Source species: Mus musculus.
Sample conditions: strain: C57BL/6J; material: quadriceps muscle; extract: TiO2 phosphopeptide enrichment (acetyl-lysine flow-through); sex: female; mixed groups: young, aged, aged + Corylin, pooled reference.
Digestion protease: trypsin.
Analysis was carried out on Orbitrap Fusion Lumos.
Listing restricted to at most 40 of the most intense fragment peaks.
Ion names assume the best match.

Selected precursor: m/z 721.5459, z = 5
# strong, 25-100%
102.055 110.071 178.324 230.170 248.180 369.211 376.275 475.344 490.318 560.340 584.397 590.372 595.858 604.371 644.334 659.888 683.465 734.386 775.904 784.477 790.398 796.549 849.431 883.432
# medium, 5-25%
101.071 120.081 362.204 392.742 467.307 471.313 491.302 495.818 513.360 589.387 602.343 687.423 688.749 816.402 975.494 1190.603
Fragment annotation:
Imm-Q	101.07
Imm-E	102.06
Imm-H	110.07
intact tag	230.17
y1	376.28
b7^2	467.31
y2	475.34
b8^2	495.82
b3	513.36
b9^2	560.34
b4	584.40
b10^2	595.86
b11^2	659.89
b5	683.47
b12^2	734.39
b13-H2O^2	775.90
b6	796.55
b14^2	849.43
ID: (tmt)-LGLAVIHGEAQC(mmts)TELDMDDGRHS(ph)PPMVK(tmt) - 80%; or (tmt)-LGLAVIHGEAQC(mmts)T(ph)ELDMDDGRHSPPMVK(tmt) - 10%
Protein match: Phosphoribosyl pyrophosphate synthase-associated protein 1 (Prpsap1, Q9D0M1)
Position in protein: 193-220
Protein's organism: Mus musculus